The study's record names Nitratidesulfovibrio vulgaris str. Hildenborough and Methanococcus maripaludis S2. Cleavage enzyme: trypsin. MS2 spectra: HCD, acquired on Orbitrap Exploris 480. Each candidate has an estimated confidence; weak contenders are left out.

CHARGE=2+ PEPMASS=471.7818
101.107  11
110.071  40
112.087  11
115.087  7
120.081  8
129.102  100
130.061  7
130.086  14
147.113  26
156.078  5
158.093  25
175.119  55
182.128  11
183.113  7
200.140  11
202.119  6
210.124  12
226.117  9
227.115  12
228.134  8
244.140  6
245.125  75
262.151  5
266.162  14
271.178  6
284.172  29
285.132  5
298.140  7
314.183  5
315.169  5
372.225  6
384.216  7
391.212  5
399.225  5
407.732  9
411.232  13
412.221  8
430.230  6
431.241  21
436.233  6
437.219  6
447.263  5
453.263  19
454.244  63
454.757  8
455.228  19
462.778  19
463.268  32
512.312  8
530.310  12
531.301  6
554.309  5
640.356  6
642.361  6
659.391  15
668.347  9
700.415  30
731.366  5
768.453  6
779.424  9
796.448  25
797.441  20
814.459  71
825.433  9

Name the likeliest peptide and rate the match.
KNGIVFHK (high, 99%)

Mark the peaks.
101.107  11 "a1"
110.071  40 "immonium H"
112.087  11 "?"
115.087  7 "?"
120.081  8 "immonium F"
129.102  100 "y1-H2O"
130.061  7 "?"
130.086  14 "y1-NH3"
147.113  26 "y1"
156.078  5 "?"
158.093  25 "?"
175.119  55 "?"
182.128  11 "?"
183.113  7 "?"
200.140  11 "?"
202.119  6 "?"
210.124  12 "?"
226.117  9 "b2-NH3"
227.115  12 "?"
228.134  8 "?"
244.140  6 "?"
245.125  75 "?"
262.151  5 "?"
266.162  14 "y2-H2O"
271.178  6 "?"
284.172  29 "y2"
285.132  5 "?"
298.140  7 "?"
314.183  5 "?"
315.169  5 "?"
372.225  6 "?"
384.216  7 "?"
391.212  5 "?"
399.225  5 "?"
407.732  9 "y7^2+"
411.232  13 "?"
412.221  8 "?"
430.230  6 "?"
431.241  21 "y3"
436.233  6 "?"
437.219  6 "?"
447.263  5 "?"
453.263  19 "?"
454.244  63 "?"
454.757  8 "?"
455.228  19 "?"
462.778  19 "parent-H2O^2+"
463.268  32 "parent-NH3^2+"
512.312  8 "?"
530.310  12 "y4"
531.301  6 "?"
554.309  5 "?"
640.356  6 "?"
642.361  6 "b6-NH3"
659.391  15 "b6"
668.347  9 "?"
700.415  30 "y6"
731.366  5 "?"
768.453  6 "a7"
779.424  9 "b7-NH3"
796.448  25 "b7"
797.441  20 "?"
814.459  71 "y7"
825.433  9 "?"

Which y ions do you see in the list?
y1, y2, y3, y4, y6 and y7.

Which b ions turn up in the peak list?
b6 and b7.

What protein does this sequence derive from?
Alanine--tRNA ligase (alaS, P61710, Methanococcus maripaludis), residues 560 to 567.

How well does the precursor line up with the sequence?
The theoretical m/z is 471.7796, which gives an error of +4.6 ppm.